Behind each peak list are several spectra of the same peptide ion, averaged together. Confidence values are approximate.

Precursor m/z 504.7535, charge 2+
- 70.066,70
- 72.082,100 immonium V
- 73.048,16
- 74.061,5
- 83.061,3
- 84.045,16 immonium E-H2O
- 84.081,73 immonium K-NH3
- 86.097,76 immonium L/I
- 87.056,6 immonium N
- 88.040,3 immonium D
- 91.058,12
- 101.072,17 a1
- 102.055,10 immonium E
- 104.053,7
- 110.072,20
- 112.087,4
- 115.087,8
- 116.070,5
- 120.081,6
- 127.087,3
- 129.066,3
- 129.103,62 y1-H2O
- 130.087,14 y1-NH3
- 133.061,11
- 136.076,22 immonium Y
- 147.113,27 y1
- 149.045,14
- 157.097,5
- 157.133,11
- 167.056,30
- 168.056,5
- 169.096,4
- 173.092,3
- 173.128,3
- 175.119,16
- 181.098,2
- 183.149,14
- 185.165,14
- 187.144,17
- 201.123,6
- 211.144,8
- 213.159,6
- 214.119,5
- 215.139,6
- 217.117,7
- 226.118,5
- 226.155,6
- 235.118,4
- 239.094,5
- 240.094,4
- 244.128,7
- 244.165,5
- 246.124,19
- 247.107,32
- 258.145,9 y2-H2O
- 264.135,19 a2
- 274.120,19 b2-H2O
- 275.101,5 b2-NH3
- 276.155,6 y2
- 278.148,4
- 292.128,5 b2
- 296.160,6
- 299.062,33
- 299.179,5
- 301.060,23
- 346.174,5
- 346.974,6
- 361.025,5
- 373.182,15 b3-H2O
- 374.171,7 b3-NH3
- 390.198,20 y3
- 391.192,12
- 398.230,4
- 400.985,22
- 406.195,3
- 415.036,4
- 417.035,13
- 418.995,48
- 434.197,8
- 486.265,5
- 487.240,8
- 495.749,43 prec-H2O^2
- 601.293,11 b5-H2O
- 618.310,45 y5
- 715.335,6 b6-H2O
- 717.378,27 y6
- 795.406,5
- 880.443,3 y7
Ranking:
#1 QYVIDNEK 0.99
Bonds covered: 6 of 7
Order not shown by the fragments: I4-D5

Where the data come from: The biological source of the sample is Escherichia coli. How were the ions fragmented? By HCD.